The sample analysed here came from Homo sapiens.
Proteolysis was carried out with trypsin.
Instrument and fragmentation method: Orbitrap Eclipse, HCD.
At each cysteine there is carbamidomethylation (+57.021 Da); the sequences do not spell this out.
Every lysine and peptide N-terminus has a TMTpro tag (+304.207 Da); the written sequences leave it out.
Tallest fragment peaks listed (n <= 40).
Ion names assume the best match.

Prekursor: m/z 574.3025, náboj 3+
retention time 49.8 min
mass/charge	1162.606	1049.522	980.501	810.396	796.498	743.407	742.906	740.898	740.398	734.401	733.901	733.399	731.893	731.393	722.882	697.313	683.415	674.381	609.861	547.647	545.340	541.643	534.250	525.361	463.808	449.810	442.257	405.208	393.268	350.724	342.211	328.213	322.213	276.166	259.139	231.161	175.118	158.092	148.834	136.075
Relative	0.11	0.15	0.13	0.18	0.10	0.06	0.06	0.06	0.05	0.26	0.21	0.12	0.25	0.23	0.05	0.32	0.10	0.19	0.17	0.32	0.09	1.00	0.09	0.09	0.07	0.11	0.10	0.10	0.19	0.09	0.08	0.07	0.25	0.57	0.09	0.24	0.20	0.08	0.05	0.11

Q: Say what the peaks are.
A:
imm. Y	136.075
y1-NH3	158.092
y1	175.118
b1(2+)	231.161
y2-NH3	259.139
y2	276.166
b3-H3PO4(2+)	322.213
b4-H3PO4(2+)	350.724
y3	405.208
b6-H3PO4(2+)	463.808
y4	534.250
prec-H3PO4(3+)	541.643
b7-H3PO4(2+)	545.340
b8-H3PO4(2+)	609.861
b9-H3PO4(2+)	674.381
y5	697.313
y6	810.396
y8	980.501
y9-H3PO4	1049.522
y10-H3PO4	1162.606

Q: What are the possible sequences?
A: RIS(ph)GLIYEETR
ID confidence: 0.99